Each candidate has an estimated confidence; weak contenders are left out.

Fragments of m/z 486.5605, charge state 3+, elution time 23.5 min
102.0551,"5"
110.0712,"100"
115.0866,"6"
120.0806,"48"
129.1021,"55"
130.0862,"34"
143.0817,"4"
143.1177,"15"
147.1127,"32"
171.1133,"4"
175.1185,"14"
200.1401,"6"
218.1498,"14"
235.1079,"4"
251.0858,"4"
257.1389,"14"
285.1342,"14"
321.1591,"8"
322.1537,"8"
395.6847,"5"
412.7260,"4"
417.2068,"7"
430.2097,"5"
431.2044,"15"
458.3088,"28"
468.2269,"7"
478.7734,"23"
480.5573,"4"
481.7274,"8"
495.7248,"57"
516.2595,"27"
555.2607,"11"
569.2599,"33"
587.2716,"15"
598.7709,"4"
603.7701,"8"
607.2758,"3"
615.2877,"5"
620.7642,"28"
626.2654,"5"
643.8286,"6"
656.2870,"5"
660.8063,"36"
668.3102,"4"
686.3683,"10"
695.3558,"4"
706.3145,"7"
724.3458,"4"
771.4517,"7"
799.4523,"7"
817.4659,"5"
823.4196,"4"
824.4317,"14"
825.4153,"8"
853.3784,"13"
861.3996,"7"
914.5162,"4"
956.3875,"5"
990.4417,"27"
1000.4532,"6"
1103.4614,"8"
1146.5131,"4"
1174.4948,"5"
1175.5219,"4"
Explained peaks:
147.1127 → y1
218.1498 → y2
321.1591 → y3
468.2269 → y4
668.3102 → y6
587.2716 → y10(2+)
660.8063 → y11(2+)
285.1342 → b2
322.1537 → b5(2+)
395.6847 → b6(2+)
861.3996 → b7
431.2044 → b7(2+)
990.4417 → b8
495.7248 → b8(2+)
569.2599 → b9(2+)
620.7642 → b10(2+)
656.2870 → b11(2+)
129.1021 → y1-H2O
130.0862 → y1-NH3
200.1401 → y2-H2O
626.2654 → b5-NH3
257.1389 → a2
480.5573 → precursor-H2O(3+)
235.1079 → int. FS
251.0858 → int. FC
102.0551 → E immonium
110.0712 → H immonium
120.0806 → F immonium
Leading candidate: HFSRDFAEFCAK - 0.99
Mods: none
Monoisotopic mass: 1456.6558 Da
Mass error: +2.7 ppm
Matched intensity: 66%
Bonds covered: 9 of 11
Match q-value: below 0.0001
Protein: Phosphoglucomutase/phosphomannomutase alpha/beta/alpha domain I (Amuc_0155, B2ULV5)
Protein positions: 147-158
Residues the ladder does not order: S3-D5
Likely co-fragmented peptide: RLMDLGIR (2+, m/z 487.28): y1 175.1185, y4 458.3088, b4 516.2595, b6 686.3683, b7 799.4523, y7 817.4659

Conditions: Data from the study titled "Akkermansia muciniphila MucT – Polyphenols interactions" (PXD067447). Biological source: Akkermansia muciniphila ATCC BAA-835. Sample conditions: strain: MucT (ATCC BAA-835); material: cells; medium: basal medium; treatment: vehicle control; time: 12 h. The protease here was trypsin. Precursors were fragmented using HCD; instrument: Orbitrap Exploris 480.